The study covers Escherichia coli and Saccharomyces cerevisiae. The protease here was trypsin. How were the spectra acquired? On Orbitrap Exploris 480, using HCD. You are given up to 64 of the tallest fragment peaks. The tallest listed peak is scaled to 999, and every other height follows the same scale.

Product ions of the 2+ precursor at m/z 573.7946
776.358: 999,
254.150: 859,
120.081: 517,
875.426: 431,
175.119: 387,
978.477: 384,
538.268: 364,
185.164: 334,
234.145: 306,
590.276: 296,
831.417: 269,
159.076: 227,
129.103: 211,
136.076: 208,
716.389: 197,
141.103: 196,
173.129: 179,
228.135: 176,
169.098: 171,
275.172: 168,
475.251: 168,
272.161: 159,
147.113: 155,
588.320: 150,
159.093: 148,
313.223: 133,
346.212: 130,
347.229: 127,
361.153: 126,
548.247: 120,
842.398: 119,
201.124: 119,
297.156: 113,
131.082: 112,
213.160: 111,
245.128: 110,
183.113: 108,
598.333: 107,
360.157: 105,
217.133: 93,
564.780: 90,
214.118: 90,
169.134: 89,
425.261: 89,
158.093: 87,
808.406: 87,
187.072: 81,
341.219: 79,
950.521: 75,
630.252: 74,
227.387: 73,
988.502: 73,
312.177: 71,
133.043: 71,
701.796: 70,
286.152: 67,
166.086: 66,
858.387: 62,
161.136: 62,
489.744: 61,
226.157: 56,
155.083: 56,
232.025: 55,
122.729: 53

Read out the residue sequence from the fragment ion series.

Precursor m/z 573.7946, charge 2+, neutral mass 1145.575 Da.

y-ion ladder, read starting at the C-terminus, from H2O plus a proton (19.018):
y1 147.113: +128.095 = K
y2 275.172: +128.059 = Q
y3 346.212: +71.040 = A
y4 475.251: +129.039 = E
y5 590.276: +115.025 = D
y6 776.358: +186.082 = W
y7 875.426: +99.068 = V
y8 988.502: +113.076 = L/I
From the final y ion to the full peptide (MH+): 158.08 = a gap (could be A + S, or G + T, in either order)

Beginning at a proton (1.007), read the b ions from the N-terminus:
b2 159.076: +158.069 = a gap (could be A + S, or G + T, in either order)
b3 272.161: +113.085 = L/I

Putting the steps together: [gap 158.069]LVWDEAQK. This is not a full sequence. L stands for leucine or isoleucine, which have the same mass.

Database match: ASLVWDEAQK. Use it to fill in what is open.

158.069 Da is AS, whose residues add up to 158.069.
Whole peptide: calculated 1145.572 Da, measured 1145.575.

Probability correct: 99%
Fragment assignments: 147.113 -> y1, 275.172 -> y2, 346.212 -> y3, 475.251 -> y4, 590.276 -> y5, 776.358 -> y6, 875.426 -> y7, 988.502 -> y8, 159.076 -> b2, 272.161 -> b3, 129.103 -> y1-H2O, 254.150 -> b3-H2O, 131.082 -> a2, 159.093 -> imm W